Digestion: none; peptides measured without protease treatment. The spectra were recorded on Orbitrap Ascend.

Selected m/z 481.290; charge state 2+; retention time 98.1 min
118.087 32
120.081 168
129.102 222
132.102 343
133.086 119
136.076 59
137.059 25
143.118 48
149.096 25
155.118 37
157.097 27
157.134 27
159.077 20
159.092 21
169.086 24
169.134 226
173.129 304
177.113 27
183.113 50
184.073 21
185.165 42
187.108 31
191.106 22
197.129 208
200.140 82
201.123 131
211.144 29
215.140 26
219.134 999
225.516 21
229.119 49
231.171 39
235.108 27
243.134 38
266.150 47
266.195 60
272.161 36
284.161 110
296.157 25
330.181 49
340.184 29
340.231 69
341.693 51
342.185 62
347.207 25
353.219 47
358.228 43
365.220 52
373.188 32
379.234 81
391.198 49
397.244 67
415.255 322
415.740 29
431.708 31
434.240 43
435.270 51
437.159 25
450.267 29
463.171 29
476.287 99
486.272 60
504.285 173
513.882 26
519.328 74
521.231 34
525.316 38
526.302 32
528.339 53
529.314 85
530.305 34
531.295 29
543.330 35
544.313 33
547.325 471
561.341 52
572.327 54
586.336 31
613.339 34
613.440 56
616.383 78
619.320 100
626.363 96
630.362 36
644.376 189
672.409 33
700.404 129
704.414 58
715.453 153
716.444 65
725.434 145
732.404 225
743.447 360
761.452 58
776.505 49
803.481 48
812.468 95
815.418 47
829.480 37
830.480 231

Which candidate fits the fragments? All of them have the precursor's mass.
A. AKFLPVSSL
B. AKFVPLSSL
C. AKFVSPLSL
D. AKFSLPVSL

D
b and y ions that find a matching peak: 7 for A, 8 for B, 8 for C and 12 for D.

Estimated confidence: 0.98
Annotated peaks: y2 at 219.134; b5 at 547.325; b7 at 743.447; y1 at 132.102; y4 at 415.255; b8 at 830.480; int. PV-CO at 169.134; int. PV at 197.129; b6 at 644.376; immonium F at 120.081; a7 at 715.453; b7-H2O at 725.434; y2-H2O at 201.123; int. PVS at 284.161; int. KFSL at 476.287; b6-H2O at 626.363; b8-H2O at 812.468; b5-H2O at 529.314; b2 at 200.140; a6 at 616.383; a5 at 519.328; y4-H2O at 397.244; y5 at 528.339; b2-NH3 at 183.113; b3-NH3 at 330.181; int. PVS-H2O at 266.150; b4 at 434.240; int. VS at 187.108; int. LP at 211.144; b8(2+) at 415.740; int. FS at 235.108; b3 at 347.207